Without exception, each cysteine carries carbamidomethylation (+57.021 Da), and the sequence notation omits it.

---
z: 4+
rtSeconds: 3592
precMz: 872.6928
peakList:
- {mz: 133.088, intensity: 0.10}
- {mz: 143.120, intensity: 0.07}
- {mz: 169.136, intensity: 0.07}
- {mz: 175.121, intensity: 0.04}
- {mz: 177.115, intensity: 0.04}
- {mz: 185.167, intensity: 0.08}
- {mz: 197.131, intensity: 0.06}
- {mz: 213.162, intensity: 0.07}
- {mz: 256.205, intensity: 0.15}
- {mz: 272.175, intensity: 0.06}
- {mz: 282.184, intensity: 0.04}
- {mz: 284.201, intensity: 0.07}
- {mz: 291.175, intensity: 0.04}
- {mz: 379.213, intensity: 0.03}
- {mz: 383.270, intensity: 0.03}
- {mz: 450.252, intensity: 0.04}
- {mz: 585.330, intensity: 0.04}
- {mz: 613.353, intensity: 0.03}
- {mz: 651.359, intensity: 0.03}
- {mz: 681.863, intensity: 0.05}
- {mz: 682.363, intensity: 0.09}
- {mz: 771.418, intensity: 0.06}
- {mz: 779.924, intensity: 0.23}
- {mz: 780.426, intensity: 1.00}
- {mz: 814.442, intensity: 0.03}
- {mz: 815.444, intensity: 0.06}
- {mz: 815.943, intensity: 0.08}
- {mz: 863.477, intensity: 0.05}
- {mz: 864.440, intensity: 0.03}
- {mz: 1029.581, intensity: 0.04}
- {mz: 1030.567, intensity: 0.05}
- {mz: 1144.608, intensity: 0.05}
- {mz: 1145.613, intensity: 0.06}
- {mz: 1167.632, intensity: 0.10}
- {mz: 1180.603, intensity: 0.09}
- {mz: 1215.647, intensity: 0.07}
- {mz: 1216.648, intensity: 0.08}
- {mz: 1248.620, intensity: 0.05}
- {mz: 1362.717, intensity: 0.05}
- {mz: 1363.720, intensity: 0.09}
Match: VLETFDQEKIDYIVHQM(+15.99)AMAGLDQHMPLAK
Confidence in the match: 25%
Also possible: VLETFDQEKIDYIVHQMAM(+15.99)AGLDQHMPLAK, 25%; VLETFDQEKIDYIVHQMAMAGLDQHM(+15.99)PLAK, 5%
These differ only in where the modification sits.
Measured neutral mass: 3486.742 Da
Ion assignments, taking the likeliest candidate:
185.17 a2
213.16 b2
1180.60 y11

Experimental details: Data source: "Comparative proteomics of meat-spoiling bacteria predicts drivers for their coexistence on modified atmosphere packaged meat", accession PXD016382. The sample: material: bacterial cells; medium: meat simulation medium; time: exponential growth phase. The protease used was trypsin. The fragmentation method was HCD, and the measurements were made on Q Exactive HF-X.